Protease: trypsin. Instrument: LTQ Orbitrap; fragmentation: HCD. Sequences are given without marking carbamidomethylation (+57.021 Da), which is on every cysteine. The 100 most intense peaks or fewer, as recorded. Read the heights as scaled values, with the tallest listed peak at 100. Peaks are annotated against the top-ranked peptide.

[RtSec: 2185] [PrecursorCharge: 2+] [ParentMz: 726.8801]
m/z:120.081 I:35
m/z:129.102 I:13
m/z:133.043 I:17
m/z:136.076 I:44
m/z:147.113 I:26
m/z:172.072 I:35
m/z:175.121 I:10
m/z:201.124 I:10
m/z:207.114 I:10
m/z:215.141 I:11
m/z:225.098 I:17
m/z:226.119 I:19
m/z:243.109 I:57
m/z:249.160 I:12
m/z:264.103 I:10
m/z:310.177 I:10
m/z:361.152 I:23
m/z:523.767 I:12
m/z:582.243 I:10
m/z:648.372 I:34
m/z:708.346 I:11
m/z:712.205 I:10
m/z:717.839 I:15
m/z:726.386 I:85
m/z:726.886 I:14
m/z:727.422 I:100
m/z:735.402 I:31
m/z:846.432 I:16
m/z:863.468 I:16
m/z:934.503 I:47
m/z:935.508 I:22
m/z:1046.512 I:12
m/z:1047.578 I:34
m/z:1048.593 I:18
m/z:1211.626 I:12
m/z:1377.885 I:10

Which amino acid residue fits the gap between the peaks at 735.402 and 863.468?
Gap of 128.066 observed, consistent with residue mass 128.059 for glutamine (Q).

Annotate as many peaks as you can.
147.113,y1 +K
310.177,y2 +Y
648.372,y5 +PQL
735.402,y6 +S
863.468,y7 +Q
934.503,y8 +A
1047.578,y9 +L
172.072,b2 +GN
243.109,b3 +A
129.102,y1-18
846.432,y7-17
225.098,b3-18
226.119,internal PQ
136.076,imm. Y
935.508,y8 isotope

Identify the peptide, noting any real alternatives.
1. GNAYLAQSPQLYK, almost certain

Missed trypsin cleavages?
No, none.

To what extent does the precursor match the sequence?
The m/z calculates to 726.8777, so the error is +3.3 ppm.